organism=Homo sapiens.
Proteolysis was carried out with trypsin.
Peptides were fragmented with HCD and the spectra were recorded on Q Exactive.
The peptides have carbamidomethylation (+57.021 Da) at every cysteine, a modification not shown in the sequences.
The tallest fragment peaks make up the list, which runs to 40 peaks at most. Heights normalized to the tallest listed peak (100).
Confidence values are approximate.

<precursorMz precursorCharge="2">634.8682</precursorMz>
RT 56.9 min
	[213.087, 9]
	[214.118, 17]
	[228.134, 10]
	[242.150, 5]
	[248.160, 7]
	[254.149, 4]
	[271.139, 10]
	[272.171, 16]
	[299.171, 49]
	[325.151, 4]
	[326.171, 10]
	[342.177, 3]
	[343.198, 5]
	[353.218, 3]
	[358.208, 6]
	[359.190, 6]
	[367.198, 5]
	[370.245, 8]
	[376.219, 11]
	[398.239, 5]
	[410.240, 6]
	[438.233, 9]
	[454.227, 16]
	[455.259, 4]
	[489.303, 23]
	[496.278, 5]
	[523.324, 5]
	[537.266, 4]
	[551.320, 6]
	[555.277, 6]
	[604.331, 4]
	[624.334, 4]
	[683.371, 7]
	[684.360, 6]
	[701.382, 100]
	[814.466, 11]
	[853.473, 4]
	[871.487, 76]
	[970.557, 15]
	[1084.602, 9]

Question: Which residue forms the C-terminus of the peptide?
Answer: K = lysine.

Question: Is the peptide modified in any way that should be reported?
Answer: None to report.

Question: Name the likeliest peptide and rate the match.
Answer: ALNVGLPDLQTK (0.99)

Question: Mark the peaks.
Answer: 213.09 [internal PD]; 214.12 [internal NV]; 228.13 [internal LN]; 242.15 [internal LQ]; 248.16 [y2]; 271.14 [internal NVG]; 299.17 [b3]; 326.17 [internal LPD]; 343.20 [internal LQT]; 358.21 [y3-H2O]; 359.19 [y3-NH3]; 370.25 [a4]; 376.22 [y3]; 398.24 [b4]; 438.23 [b5-NH3]; 454.23 [internal PDLQ]; 455.26 [b5]; 489.30 [y4]; 551.32 [b6-NH3]; 555.28 [internal PDLQT]; 604.33 [y5]; 683.37 [y6-H2O]; 684.36 [y6-NH3]; 701.38 [y6]; 814.47 [y7]; 853.47 [y8-H2O]; 871.49 [y8]; 970.56 [y9]; 1084.60 [y10]

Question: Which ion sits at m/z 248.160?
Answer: The m/z 248.160 peak is y2, meaning the last 2 residues (TK), charge 1+.